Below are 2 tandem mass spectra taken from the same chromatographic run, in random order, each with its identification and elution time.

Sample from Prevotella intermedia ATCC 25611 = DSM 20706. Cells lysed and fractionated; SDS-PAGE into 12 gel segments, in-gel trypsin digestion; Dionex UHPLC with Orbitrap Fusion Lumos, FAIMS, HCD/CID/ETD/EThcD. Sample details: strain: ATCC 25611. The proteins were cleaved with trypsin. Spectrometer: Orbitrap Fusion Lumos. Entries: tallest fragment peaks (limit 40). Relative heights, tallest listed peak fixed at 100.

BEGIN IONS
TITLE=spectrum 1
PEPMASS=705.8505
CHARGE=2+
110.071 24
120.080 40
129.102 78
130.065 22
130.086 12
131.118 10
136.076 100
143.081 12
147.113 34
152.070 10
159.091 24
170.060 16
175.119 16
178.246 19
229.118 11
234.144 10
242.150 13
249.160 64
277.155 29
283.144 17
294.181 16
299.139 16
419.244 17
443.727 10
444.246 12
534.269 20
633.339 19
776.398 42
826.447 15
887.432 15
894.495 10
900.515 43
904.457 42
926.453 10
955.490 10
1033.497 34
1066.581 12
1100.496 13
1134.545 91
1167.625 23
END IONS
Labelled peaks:
| m/z | ion |
|---|---|
| 175.119 | y1 +R |
| 419.244 | y3 +ML |
| 534.269 | y4 +D |
| 633.339 | y5 +V |
| 776.398 | y6 +E[Methyl] |
| 904.457 | y7 +Q |
| 1033.497 | y8 +E |
| 1134.545 | y9 +T |
| 277.155 | b2 +YL |
| 887.432 | y7-NH3 |
| 443.727 | y7-H2O++ |
| 249.160 | a2 |
| 136.076 | imm. Y |
Likeliest peptide: YLTEQE[Methyl]VDMLR
Estimated probability: 0.90
Eluted at 44.5 min

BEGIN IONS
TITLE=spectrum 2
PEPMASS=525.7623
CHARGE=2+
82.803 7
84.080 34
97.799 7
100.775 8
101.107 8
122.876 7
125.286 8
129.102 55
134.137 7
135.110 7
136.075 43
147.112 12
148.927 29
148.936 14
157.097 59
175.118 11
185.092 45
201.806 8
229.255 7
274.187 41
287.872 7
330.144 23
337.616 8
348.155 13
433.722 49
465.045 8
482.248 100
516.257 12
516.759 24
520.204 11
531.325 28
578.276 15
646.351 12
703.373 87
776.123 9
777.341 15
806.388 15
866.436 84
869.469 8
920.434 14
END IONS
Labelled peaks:
| m/z | ion |
|---|---|
| 175.118 | y1 +R |
| 274.187 | y2 +V |
| 531.325 | y4 +KE |
| 646.351 | y5 +N[Deamidated] |
| 703.373 | y6 +G |
| 866.436 | y7 +Y |
| 433.722 | y7++ |
| 482.248 | y8++ +P |
| 185.092 | b2 +SP |
| 348.155 | b3 +Y |
| 520.204 | b5 +GN[Deamidated] |
| 777.341 | b7 +KE |
| 330.144 | b3-H2O |
| 157.097 | a2 |
| 516.759 | precursor-H2O++ |
| 84.080 | imm. K-NH3 |
| 101.107 | imm. K |
| 136.075 | imm. Y |
Likeliest peptide: SPYGN[Deamidated]KEVR
Estimated probability: 0.99
Eluted at 18.8 min